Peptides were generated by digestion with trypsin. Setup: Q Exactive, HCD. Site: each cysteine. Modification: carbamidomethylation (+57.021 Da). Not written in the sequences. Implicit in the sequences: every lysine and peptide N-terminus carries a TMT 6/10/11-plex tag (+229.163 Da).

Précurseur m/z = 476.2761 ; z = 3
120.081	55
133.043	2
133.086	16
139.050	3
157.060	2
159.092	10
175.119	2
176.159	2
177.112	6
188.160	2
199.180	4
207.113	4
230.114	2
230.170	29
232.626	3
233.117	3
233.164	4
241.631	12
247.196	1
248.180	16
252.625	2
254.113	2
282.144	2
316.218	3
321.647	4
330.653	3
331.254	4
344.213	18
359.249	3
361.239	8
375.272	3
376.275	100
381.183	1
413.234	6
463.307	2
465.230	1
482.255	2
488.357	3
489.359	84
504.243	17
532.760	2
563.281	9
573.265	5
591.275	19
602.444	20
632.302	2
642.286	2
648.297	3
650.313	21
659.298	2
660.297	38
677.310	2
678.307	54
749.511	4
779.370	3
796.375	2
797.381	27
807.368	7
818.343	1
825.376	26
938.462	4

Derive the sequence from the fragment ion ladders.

A neutral mass of 1425.806 Da follows from the precursor at m/z 476.2761 with charge 3+.

y ladder (C-terminus first), start = water + proton (19.018):
y1 376.275: +357.257 = K(+229.16)
y2 489.359: +113.084 = L/I
y3 602.444: +113.085 = L/I
y4 749.511: +147.067 = F
Last y ion to MH+: 677.30 = a stretch that the mass alone does not identify

In the b series, reading runs from the N-terminus and begins at a proton (1.007):
b1 344.213: +343.206 = N with the terminal +229.16
b2 504.243: +160.030 = C(+57.02)
b3 591.275: +87.032 = S
b4 678.307: +87.032 = S
b5 825.376: +147.069 = F
b6 938.462: +113.086 = L/I
Going from the last b ion to the whole peptide (MH+ minus water): 470.34 = possibly K(+229.16) + L/I

Result: NCSSFLIK, 1425.806 Da (calculated). Note that the steps do not separate L from I.

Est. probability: 0.99
Peaks accounted for:
ion	m/z
y1	376.275
y2	489.359
imm F	120.081
b4	678.307
b4-H2O	660.297
whole tag	230.170
a5	797.381
b5	825.376
a4	650.313
y3	602.444
b3	591.275
b1	344.213
b2	504.243
a3	563.281
b5-H2O	807.368
b3-H2O	573.265
b6	938.462
y4	749.511
a1	316.218
y1-NH3	359.249
imm C(cam)	133.043